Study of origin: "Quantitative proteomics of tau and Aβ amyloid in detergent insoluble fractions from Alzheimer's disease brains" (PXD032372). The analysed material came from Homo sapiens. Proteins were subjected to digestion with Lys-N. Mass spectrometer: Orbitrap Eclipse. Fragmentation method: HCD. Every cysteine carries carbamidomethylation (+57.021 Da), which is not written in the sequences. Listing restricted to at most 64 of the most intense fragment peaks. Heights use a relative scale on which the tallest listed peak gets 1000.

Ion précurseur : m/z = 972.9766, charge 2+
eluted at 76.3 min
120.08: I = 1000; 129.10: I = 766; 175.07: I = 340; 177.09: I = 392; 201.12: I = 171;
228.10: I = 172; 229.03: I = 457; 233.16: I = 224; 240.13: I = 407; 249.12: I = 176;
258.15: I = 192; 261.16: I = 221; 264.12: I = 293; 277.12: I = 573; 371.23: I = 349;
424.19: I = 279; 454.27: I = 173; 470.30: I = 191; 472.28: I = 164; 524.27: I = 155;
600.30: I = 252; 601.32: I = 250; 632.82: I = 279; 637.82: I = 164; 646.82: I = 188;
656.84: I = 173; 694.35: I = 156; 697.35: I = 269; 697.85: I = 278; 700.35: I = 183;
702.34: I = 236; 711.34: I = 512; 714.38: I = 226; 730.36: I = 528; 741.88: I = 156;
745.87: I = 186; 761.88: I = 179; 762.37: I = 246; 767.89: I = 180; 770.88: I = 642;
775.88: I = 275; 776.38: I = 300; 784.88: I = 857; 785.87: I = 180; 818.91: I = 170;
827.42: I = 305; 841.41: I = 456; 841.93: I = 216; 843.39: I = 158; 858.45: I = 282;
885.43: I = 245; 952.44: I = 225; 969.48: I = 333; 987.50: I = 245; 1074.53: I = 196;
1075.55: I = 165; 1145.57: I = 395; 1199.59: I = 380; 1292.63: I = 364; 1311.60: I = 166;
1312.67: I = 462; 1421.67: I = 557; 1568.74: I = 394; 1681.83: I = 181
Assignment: KELTEEKESAFEFLSSA (prob. 99%)
Mods: none; Formula: C86H133N19O32; Calculated mass: 1943.9364 Da; Precursor error: +1.2 ppm; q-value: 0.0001; Source protein: Malate dehydrogenase, cytoplasmic (MDH1, P40925); Taxon: Homo sapiens; Order not fixed by the main ion series: K1-E2, S16-A17
Fragment ions:
ion	m/z
imm. F	120.08
internal SS	175.07
y2	177.09
internal LS	201.12
internal FL-CO	233.16
b2-H2O	240.13
internal FE-CO	249.12
b2	258.15
internal FL	261.16
y3	264.12
internal FE	277.12
b3	371.23
internal FEF	424.19
b4-H2O	454.27
b4	472.28
y5	524.27
b5	601.32
b11-H2O^2	637.82
b11^2	646.82
b12-H2O^2	702.34
b12^2	711.34
b6	730.36
b13-H2O^2	775.88
b13-H2O^2 M+1	776.38
b13^2	784.88
b14^2	841.41
b7	858.45
b8-H2O	969.48
b8	987.50
b9	1074.53
b10	1145.57
b11	1292.63
b12	1421.67
b13	1568.74
b14	1681.83